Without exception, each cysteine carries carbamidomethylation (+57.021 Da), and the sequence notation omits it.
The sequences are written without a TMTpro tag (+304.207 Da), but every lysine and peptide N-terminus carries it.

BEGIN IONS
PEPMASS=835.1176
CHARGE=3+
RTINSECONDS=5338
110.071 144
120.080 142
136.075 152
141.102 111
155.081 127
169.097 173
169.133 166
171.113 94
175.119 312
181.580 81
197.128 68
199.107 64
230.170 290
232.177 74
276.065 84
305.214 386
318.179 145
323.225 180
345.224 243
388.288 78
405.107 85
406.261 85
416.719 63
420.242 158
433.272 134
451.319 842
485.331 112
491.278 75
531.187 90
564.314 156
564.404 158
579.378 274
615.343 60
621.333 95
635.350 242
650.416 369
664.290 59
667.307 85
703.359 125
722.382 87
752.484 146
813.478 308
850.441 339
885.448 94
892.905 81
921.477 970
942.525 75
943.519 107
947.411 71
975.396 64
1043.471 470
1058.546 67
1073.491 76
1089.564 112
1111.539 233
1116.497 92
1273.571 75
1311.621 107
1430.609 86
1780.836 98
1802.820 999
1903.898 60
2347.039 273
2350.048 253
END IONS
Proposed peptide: QMASQAPAMSTLTESTLK, probability 0.99
Elemental formula: C94[13C]14H185N23[15N]4O35S2
Precursor mass error: -0.4 ppm
Cleavages seen: 10 of 17
Measured neutral mass: 2502.331 Da
Peak assignments:
m/z 305.214: whole tag
m/z 433.272: b1
m/z 451.319: y1
m/z 564.314: b2
m/z 564.404: y2
m/z 635.350: b3
m/z 722.382: b4
m/z 752.484: y4
m/z 850.441: b5
m/z 921.477: b6
m/z 1089.564: b8

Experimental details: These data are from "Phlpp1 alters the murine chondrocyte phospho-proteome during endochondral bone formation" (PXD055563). Species: Mus musculus. Experimental condition: material: chondrocytes; extract: total protein (unenriched); fraction: 07. Protease for the digest: trypsin. The data come from Orbitrap Fusion Lumos.